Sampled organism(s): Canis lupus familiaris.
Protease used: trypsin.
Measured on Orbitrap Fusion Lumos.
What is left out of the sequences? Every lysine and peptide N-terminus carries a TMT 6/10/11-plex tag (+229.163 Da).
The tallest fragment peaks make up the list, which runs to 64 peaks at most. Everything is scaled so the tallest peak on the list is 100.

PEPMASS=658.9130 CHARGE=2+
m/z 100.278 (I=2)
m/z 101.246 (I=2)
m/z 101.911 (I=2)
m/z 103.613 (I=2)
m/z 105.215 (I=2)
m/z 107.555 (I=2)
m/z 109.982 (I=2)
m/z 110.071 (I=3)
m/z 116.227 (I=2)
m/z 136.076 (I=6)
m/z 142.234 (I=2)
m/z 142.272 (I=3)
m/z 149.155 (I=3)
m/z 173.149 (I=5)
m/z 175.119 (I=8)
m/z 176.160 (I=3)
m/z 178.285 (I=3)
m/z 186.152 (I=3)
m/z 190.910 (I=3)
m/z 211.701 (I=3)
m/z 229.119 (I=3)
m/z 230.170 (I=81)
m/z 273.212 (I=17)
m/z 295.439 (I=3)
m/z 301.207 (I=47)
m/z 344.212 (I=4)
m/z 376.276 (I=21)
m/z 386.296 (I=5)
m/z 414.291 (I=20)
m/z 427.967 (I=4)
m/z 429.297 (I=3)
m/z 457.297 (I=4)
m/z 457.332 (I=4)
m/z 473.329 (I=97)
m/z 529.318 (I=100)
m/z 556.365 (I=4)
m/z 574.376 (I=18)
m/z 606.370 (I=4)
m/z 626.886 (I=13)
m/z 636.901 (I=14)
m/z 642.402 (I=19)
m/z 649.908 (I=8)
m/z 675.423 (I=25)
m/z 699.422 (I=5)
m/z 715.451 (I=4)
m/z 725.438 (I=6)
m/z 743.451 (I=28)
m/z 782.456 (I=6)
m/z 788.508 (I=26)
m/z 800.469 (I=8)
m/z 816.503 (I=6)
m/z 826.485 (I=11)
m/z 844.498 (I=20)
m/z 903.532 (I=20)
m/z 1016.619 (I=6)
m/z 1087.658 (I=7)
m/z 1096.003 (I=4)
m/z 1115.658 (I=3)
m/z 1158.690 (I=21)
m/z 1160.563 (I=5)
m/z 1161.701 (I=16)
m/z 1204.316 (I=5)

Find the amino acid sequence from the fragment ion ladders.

Precursor m/z 658.9130 at 2+ works out to 1315.811 Da neutral mass.

y ladder (C-terminus first), start = water + proton (19.018):
y1 376.276: +357.258 = K(+229.16)
y2 473.329: +97.053 = P
y3 574.376: +101.047 = T
y4 675.423: +101.047 = T
y5 788.508: +113.085 = L/I
y6 903.532: +115.024 = D
y7 1016.619: +113.087 = L/I
Last y ion to whole peptide (MH+): 300.20 = A with the terminal +229.16

Starting from a proton (1.007), the b series reads from the N-terminus:
b1 301.207: +300.200 = A with the terminal +229.16
b2 414.291: +113.084 = L/I
b3 529.318: +115.027 = D
b4 642.402: +113.084 = L/I
b5 743.451: +101.049 = T
b6 844.498: +101.047 = T
Remainder from the last b ion to MH+ minus water: 454.31 = a gap consistent with K(+229.16) + P

AIDITTPK is the matched peptide, and its calculated mass is 1315.812 Da. Note that the steps do not separate L from I.

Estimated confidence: very high
Fragment matches: y1 at 376.276, y2 at 473.329, y3 at 574.376, y4 at 675.423, y5 at 788.508, y6 at 903.532, y7 at 1016.619, b1 at 301.207, b2 at 414.291, b3 at 529.318, b4 at 642.402, b5 at 743.451, b6 at 844.498, y3-H2O at 556.365, b5-H2O at 725.438, b6-H2O at 826.485, a1 at 273.212, a2 at 386.296, a5 at 715.451, a6 at 816.503, precursor-H2O(2+) at 649.908, int ID at 229.119, tag ion at 230.170